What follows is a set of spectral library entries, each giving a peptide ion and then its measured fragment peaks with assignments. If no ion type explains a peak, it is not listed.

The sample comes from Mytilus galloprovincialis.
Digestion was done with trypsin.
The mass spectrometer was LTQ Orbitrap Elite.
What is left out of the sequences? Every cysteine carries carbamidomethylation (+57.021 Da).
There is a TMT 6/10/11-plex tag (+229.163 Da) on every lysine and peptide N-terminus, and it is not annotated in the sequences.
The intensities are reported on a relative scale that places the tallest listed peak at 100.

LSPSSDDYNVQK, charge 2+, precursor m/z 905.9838
1810.95 <3.67> <p>
1381.68 <4.26> <y(10)>
1208.56 <16.46> <b(9)>
1180.57 <2.86> <y(8)-NH3>
1094.52 <4.54> <b(8)>
1066.52 <2.70> <a(8)>
995.53 <3.85> <y(6)>
931.46 <23.49> <b(7)>
880.51 <7.98> <y(5)>
816.43 <7.97> <b(6)>
717.45 <5.84> <y(4)>
700.42 <3.07> <y(4)-NH3>
665.24 <1.92> <internal PSSDDY>
614.37 <4.51> <b(4)>
603.40 <9.04> <y(3)>
586.38 <2.42> <y(3)-NH3>
504.33 <18.26> <y(2)>
502.18 <7.53> <internal PSSDD>
487.31 <3.30> <y(2)-NH3>
486.32 <2.06> <y(2)-H2O>
430.29 <22.86> <b(2)>
412.27 <1.94> <b(2)-H2O>
402.29 <11.63> <a(2)>
387.15 <4.14> <internal PSSD>
376.28 <18.01> <y(1)>
343.25 <29.79> <b(1)>
318.09 <1.87> <internal SDD>
315.26 <27.54> <a(1)>
272.12 <1.60> <internal SPS>
230.17 <100.00> <tag ion>
136.08 <5.38> <imm Y>
Probability: 0.99

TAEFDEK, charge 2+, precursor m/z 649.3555
1297.70 <11.40> <p>
967.49 <7.88> <y(6)>
922.43 <6.75> <b(6)>
896.46 <7.35> <y(5)>
894.44 <4.04> <a(6)>
793.39 <30.77> <b(5)>
767.41 <14.58> <y(4)>
678.36 <5.01> <b(4)>
620.34 <10.22> <y(3)>
531.30 <27.53> <b(3)>
505.32 <29.68> <y(2)>
503.30 <10.72> <a(3)>
487.31 <2.43> <y(2)-H2O>
402.26 <12.72> <b(2)>
376.28 <23.90> <y(1)>
374.26 <5.80> <a(2)>
331.22 <21.41> <b(1)>
303.22 <18.12> <a(1)>
230.17 <100.00> <tag ion>
120.08 <4.39> <imm F>
Probability: 0.99

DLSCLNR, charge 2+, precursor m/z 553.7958
1106.58 <48.18> <p>
762.39 <69.21> <y(6)>
705.35 <57.41> <b(4)>
677.35 <42.96> <a(4)>
649.31 <20.89> <y(5)>
545.31 <61.01> <b(3)>
527.30 <22.12> <b(3)-H2O>
517.32 <9.30> <a(3)>
458.28 <33.90> <b(2)>
430.29 <13.92> <a(2)>
402.25 <8.60> <y(3)>
361.15 <11.95> <internal LSC>
345.20 <51.99> <b(1)>
343.14 <9.79> <internal LSC-H2O>
289.16 <6.20> <y(2)>
272.14 <18.11> <y(2)-NH3>
230.17 <100.00> <tag ion>
175.12 <63.87> <y(1)>
158.09 <14.30> <y(1)-NH3>
133.04 <31.23> <imm C(cam)>
112.09 <9.98> <imm R-NH3>
Probability: 0.99

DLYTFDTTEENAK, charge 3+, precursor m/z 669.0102
984.49 <47.85> <b(6)>
869.46 <15.87> <b(5)>
722.39 <75.00> <b(4)>
704.38 <34.23> <b(4)-H2O>
694.40 <10.90> <a(4)>
690.40 <24.34> <y(4)>
672.38 <7.93> <y(4)-H2O>
621.34 <75.29> <b(3)>
593.35 <21.18> <a(3)>
561.35 <38.38> <y(3)>
544.33 <11.64> <y(3)-NH3>
458.28 <55.66> <b(2)>
447.31 <36.82> <y(2)>
430.29 <22.09> <a(2)>
376.28 <63.43> <y(1)>
345.20 <35.99> <b(1)>
230.17 <100.00> <tag ion>
136.08 <28.83> <imm Y>
120.08 <93.26> <imm F>
102.05 <14.03> <imm E>
Probability: 0.99

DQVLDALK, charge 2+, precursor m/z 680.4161
1359.83 <17.31> <p>
1015.63 <6.69> <y(7)>
998.61 <4.18> <y(7)-NH3>
984.55 <8.24> <b(7)>
956.56 <4.44> <a(7)>
887.58 <7.13> <y(6)>
871.47 <34.42> <b(6)>
800.44 <90.16> <b(5)>
788.51 <28.98> <y(5)>
783.41 <3.84> <b(5)-NH3>
685.41 <26.39> <b(4)>
675.42 <16.66> <y(4)>
657.41 <7.37> <y(4)-H2O>
572.32 <57.99> <b(3)>
560.40 <51.79> <y(3)>
544.33 <40.84> <a(3)>
489.36 <20.11> <y(2)>
473.26 <79.40> <b(2)>
376.28 <45.01> <y(1)>
345.20 <77.51> <b(1)>
300.16 <3.80> <internal LDA>
230.17 <100.00> <tag ion>
101.07 <3.08> <imm Q>
Probability: 0.99